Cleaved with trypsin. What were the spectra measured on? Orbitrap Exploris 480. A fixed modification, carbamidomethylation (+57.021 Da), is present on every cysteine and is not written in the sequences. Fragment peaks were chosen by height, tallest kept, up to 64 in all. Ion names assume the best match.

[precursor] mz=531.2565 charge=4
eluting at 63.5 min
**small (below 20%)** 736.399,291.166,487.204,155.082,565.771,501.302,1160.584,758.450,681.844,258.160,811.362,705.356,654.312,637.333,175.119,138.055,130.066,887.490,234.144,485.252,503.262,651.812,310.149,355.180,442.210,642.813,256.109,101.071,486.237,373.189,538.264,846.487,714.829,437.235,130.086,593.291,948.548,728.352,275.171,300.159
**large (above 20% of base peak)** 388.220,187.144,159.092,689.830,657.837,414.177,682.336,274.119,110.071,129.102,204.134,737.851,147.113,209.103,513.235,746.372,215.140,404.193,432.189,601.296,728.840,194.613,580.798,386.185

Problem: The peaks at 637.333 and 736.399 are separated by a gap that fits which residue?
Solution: The gap is 99.066, which matches valine (V), residue mass 99.068.

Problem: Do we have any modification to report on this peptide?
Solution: Yes. Mods: deamidation on N13 and oxidation on M15.

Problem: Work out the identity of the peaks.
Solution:
imm. H 110.07
y1-H2O 129.10
y1-NH3 130.09
y1 147.11
y4++ 194.61
b2 209.10
y2 234.14
y3 291.17
b3 310.15
y4 388.22
b8++ 437.24
y5 501.30
b5 538.26
b10++ 565.77
b11++ 601.30
b6 637.33
b12-H2O++ 642.81
b12++ 651.81
y7 705.36
b14-H2O++ 728.84
b7 736.40
b14++ 737.85
b15++ 811.36

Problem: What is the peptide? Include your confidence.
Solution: HATEVVVHPCATN(deam)GM(ox)LPGSK (95%)

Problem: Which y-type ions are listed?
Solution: y1, y2, y3, y4, y5 and y7.